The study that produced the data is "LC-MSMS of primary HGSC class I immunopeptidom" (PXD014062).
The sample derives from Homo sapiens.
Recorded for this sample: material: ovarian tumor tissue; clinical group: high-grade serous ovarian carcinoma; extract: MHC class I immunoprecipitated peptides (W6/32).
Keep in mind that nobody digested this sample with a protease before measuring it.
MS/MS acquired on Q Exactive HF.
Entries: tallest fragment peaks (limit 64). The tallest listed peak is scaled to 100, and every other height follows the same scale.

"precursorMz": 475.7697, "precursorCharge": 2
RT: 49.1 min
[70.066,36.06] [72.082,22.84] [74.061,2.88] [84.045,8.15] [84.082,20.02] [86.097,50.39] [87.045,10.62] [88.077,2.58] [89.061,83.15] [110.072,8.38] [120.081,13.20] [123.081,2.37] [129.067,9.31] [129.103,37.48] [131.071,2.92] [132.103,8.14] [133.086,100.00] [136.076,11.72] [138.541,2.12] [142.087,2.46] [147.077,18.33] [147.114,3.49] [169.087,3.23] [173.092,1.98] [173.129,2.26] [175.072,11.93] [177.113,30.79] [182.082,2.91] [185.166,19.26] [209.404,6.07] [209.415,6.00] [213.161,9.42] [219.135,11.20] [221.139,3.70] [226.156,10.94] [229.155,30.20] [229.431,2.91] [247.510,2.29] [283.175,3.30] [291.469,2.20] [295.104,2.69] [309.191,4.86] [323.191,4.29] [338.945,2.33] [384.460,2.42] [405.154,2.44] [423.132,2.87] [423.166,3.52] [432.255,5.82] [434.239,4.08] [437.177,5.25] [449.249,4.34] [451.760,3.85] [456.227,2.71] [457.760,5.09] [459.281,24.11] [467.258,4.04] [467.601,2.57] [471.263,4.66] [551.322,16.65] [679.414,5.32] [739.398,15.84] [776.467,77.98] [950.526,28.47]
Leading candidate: SSPKGKFSL
Confidence in the match: 98%
Other possibilities: -
Elemental formula: C43H71N11O13 | Monoisotopic mass: 949.5233 Da | Precursor error: +1.6 ppm | Explained intensity: 33% | Cleavages seen: 6 of 8 | Order not shown by the fragments: G5-F7
Annotated peaks: y1 +L = 132.103, y2 +S = 219.135, y5 +GKF = 551.322, y6 +K = 679.414, y7 +P = 776.467, y8^2 +S = 432.255, b2 +SS = 175.072, a2 = 147.077, precursor-NH3^2 = 467.258, int(PKG) = 283.175, Imm-P = 70.066, Imm-K-NH3 = 84.082, Imm-L/I = 86.097, Imm-F = 120.081